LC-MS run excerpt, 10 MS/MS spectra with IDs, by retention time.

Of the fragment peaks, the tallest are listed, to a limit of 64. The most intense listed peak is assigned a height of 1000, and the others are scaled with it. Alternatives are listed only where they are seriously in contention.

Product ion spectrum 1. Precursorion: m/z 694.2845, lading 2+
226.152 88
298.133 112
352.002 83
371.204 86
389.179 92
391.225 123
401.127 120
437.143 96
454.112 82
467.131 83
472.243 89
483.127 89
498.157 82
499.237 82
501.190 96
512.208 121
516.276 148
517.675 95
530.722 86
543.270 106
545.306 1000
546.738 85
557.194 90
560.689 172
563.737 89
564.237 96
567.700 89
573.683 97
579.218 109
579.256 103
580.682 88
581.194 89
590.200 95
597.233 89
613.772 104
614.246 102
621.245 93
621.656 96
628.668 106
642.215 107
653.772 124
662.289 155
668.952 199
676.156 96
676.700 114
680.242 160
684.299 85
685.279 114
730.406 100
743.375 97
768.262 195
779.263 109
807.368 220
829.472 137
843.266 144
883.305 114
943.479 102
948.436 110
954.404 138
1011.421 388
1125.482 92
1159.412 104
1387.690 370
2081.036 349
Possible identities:
#1 FDNGM[+15.9949]M[+15.9949]DPGFPK: 0.90
Peaks accounted for: y2-H2O = 226.15 | y5 = 545.31 | b5 = 581.19 | prec-CH4SO(2+) = 662.29 | prec-H2O(2+) = 685.28 | y7-CH4SO = 743.38 | b7-CH4SO = 779.26 | y7 = 807.37 | b7 = 843.27 | y8 = 954.40 | y9 = 1011.42 | y10 = 1125.48

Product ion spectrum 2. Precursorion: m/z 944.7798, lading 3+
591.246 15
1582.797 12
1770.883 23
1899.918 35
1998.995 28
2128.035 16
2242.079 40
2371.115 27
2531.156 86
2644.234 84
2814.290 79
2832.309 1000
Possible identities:
#1 TSLC[+57.0215]ENEVESTGIRPNHDETFQLR: 0.90
Peaks accounted for: b5 = 591.25 | y13 = 1582.80 | y15 = 1770.88 | y16 = 1899.92 | y17 = 1999.00 | y18 = 2128.04 | y19 = 2242.08 | y20 = 2371.12 | y21 = 2531.16 | y22 = 2644.23 | prec = 2832.31

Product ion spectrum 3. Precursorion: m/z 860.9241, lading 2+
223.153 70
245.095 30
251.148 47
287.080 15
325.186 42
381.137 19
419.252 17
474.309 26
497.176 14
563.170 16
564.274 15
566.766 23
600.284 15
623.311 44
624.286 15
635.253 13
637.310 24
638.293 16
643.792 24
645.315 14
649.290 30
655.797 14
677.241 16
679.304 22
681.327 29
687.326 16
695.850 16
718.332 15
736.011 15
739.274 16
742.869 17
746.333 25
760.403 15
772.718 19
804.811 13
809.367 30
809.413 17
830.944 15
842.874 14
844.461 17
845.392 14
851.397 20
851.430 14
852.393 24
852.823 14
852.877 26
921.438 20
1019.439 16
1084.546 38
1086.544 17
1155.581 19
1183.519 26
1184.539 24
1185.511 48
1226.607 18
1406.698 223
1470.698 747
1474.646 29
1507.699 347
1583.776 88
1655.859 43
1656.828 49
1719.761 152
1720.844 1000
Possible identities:
#1 HIPM[+15.9949]AAFQTGFSLER: 0.99
Peaks accounted for: a2 = 223.15 | b2 = 251.15 | b11-H2O(2+) = 600.28 | b6 = 637.31 | b12-H2O(2+) = 643.79 | y12(2+) = 687.33 | y7 = 809.41 | y9 = 1084.55 | y10 = 1155.58 | y11 = 1226.61 | y13-CH4SO = 1406.70 | y13 = 1470.70 | y14 = 1583.78 | prec = 1720.84

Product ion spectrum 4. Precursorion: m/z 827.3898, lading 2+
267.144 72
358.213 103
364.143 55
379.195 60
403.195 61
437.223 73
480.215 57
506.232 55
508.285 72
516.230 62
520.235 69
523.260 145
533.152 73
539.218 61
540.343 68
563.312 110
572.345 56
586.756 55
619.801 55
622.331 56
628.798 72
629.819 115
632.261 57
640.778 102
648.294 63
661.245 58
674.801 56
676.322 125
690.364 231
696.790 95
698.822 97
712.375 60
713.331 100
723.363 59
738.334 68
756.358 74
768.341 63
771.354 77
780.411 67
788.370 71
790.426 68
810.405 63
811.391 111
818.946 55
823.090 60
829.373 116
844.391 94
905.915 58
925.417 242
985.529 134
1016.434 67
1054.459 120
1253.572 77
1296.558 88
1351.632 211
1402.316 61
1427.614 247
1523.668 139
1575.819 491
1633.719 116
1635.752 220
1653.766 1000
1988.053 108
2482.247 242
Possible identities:
#1 ILMNQEDGMVSGFGR: 0.99
Peaks accounted for: b3 = 358.21 | y5-NH3 = 506.23 | y5 = 523.26 | y6 = 622.33 | y8 = 810.41 | b7 = 844.39 | y9 = 925.42 | y10 = 1054.46 | y12 = 1296.56 | y13 = 1427.61 | y14-NH3 = 1523.67 | prec = 1653.77

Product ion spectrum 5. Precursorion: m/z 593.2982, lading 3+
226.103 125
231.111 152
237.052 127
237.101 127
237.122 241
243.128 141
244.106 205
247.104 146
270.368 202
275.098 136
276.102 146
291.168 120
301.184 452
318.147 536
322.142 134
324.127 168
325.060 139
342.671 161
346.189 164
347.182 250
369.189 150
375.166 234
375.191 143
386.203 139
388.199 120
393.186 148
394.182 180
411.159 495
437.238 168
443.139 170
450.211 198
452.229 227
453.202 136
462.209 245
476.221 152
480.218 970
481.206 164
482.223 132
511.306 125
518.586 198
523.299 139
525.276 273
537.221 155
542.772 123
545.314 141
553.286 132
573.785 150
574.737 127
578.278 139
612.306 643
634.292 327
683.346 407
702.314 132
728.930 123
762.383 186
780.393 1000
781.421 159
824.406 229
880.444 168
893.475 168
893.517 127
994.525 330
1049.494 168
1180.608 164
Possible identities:
#1 SFTYVWTLPASHSPGK: 0.99
Peaks accounted for: y3 = 301.18 | b3-H2O = 318.15 | internal PASH = 393.19 | internal PASHS = 480.22 | b4-H2O = 481.21 | y5 = 525.28 | y6 = 612.31 | y7 = 683.35 | y8-H2O = 762.38 | y8 = 780.39 | y9 = 893.48 | y10 = 994.53 | y11 = 1180.61

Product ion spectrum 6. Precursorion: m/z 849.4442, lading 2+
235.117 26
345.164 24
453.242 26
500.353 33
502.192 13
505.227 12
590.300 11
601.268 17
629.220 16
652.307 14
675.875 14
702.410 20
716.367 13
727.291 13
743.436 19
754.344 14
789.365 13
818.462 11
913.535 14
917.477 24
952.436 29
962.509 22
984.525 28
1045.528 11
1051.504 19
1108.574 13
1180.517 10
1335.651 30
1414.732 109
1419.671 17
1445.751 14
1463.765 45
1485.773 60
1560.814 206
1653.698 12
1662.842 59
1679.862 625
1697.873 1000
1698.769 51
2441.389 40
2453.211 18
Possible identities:
#1 HPQQVFC[+57.0215]VSDIVIR: 0.90
Peaks accounted for: b2 = 235.12 | b3-H2O = 345.16 | y4 = 500.35 | b5 = 590.30 | y6 = 702.41 | y9 = 1108.57 | b10-H2O = 1180.52 | y12-H2O = 1445.75 | y12 = 1463.77 | y13 = 1560.81 | prec = 1697.87

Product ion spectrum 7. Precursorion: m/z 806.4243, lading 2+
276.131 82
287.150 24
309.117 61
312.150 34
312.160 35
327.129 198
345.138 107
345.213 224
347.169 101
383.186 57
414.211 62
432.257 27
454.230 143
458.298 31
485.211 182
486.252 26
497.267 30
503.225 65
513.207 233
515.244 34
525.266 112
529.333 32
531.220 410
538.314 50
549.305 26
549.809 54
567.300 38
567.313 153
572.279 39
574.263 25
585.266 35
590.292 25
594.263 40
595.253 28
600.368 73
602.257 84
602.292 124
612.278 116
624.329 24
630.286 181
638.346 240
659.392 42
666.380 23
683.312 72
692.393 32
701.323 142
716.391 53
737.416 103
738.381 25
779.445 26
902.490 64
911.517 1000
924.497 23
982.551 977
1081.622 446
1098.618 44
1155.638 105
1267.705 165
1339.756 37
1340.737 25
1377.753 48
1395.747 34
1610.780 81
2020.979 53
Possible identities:
#1 ESQWVAPVDAALPTK: 0.99
Peaks accounted for: b3-H2O = 327.13 | b3 = 345.14 | y3 = 345.21 | internal QWV = 414.21 | internal PVDAA = 454.23 | y4 = 458.30 | a4 = 503.23 | b4-H2O = 513.21 | y5 = 529.33 | b4 = 531.22 | internal PVDAAL = 567.31 | y6 = 600.37 | a5 = 602.29 | b5-H2O = 612.28 | b5 = 630.29 | b6-H2O = 683.31 | b6 = 701.32 | y9 = 911.52 | y10 = 982.55 | y11 = 1081.62 | y12 = 1267.71 | y13-H2O = 1377.75 | y13 = 1395.75

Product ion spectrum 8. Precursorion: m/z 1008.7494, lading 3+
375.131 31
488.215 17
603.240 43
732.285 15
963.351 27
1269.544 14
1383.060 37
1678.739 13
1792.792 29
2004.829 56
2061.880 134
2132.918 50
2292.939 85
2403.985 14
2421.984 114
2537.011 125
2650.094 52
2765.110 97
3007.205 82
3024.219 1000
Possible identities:
#1 C[+57.0215]VDIDEC[+57.0215]AGPDNSC[+57.0215]DGHGC[+57.0215]INLVGSFR: 0.90
Peaks accounted for: b3 = 375.13 | b4 = 488.22 | b5 = 603.24 | b6 = 732.29 | b8 = 963.35 | y25(2+) = 1383.06 | y15 = 1678.74 | y16 = 1792.79 | y18 = 2004.83 | y19 = 2061.88 | y20 = 2132.92 | y21 = 2292.94 | y22-H2O = 2403.99 | y22 = 2421.98 | y23 = 2537.01 | y24 = 2650.09 | y25 = 2765.11 | prec = 3024.22

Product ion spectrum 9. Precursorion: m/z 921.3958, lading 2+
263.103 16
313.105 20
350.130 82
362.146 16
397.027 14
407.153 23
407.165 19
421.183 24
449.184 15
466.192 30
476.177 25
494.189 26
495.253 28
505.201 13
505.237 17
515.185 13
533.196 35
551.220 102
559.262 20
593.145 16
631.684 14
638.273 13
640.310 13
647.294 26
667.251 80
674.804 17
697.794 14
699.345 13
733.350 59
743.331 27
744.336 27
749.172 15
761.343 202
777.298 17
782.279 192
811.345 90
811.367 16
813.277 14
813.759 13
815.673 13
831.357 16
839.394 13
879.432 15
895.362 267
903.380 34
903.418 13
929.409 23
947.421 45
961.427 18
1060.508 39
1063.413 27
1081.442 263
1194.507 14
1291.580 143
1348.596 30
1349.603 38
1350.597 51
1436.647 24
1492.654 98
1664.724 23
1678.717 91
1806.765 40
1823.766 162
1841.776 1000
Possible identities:
#1 YGEGSGPIWLDDMNC[+57.0215]K: 0.99
Peaks accounted for: b3 = 350.13 | b4 = 407.15 | y3 = 421.18 | a5 = 466.19 | b5-H2O = 476.18 | b5 = 494.19 | b6-H2O = 533.20 | y5 = 667.25 | y11(2+) = 674.80 | a8 = 733.35 | b8-H2O = 743.33 | b8 = 761.34 | y6 = 782.28 | y14(2+) = 811.35 | y15-NH3(2+) = 831.36 | y7 = 895.36 | b9-H2O = 929.41 | b9 = 947.42 | b10 = 1060.51 | y8 = 1081.44 | y10 = 1291.58 | y11 = 1348.60 | y11 M+1 = 1349.60 | y11 M+2 = 1350.60 | y13 = 1492.65 | y15 = 1678.72 | prec = 1841.78

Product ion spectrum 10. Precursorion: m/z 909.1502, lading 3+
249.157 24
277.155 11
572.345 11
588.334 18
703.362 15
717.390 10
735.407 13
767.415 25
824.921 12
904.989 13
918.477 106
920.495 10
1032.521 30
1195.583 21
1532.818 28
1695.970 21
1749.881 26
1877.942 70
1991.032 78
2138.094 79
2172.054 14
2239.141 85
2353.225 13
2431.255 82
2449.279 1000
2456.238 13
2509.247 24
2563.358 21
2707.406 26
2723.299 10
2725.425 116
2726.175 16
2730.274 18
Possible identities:
#1 YLPLTFIQTDKPIYNPGQTVNFR: 0.99
Peaks accounted for: a2 = 249.16 | b2 = 277.16 | internal PLTFI = 572.35 | b5 = 588.33 | y12(2+) = 703.36 | b6-H2O = 717.39 | b6 = 735.41 | y13(2+) = 767.42 | y14(2+) = 824.92 | y8 = 918.48 | y9 = 1032.52 | y10 = 1195.58 | y15 = 1749.88 | y16 = 1877.94 | y17 = 1991.03 | y18 = 2138.09 | y19 = 2239.14 | y21-H2O = 2431.26 | y21 = 2449.28 | prec = 2725.43

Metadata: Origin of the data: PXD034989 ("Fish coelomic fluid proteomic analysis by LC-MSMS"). Proteins were digested with trypsin. The mass spectrometer used for acquisition was timsTOF Pro.